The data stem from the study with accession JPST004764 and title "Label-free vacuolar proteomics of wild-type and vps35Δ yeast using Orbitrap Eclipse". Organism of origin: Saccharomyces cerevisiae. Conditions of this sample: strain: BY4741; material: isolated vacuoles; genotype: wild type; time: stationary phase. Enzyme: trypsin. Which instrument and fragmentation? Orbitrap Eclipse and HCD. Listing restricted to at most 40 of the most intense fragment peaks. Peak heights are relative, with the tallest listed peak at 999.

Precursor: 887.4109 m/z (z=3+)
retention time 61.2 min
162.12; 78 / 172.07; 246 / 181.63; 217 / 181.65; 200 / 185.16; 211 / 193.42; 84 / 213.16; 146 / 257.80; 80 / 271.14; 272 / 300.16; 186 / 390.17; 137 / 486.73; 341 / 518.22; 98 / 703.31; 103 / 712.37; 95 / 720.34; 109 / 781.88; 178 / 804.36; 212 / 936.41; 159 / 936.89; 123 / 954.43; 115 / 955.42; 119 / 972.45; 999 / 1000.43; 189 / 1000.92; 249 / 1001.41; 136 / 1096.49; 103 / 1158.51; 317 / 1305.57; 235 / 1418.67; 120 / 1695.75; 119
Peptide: GNVFTDYSTGSILFGEPATNAQHSF, good
Formula: C119H170N30O40
Calculated monoisotopic mass: 2659.2191 Da
Matched intensity: 54%
Bonds covered: 9 of 24
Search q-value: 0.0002
Protein: Glucose-6-phosphate isomerase (PGI1, P12709)
Protein's organism: Saccharomyces cerevisiae
Neutral mass: 2659.211 Da
Specificity: one end was not made by the enzyme
Order taken from the database: G1-N2, F4-I12, G15-E16, P17-A18, N20-Q22, H23-F25
Assigned peaks:
172.07  b2
271.14  b3
390.17  y3
486.73  y9^2+
703.31  y6
804.36  y7
954.43  y9-H2O
955.42  y9-NH3
972.45  y9
1158.51  y11
1305.57  y12
1418.67  y13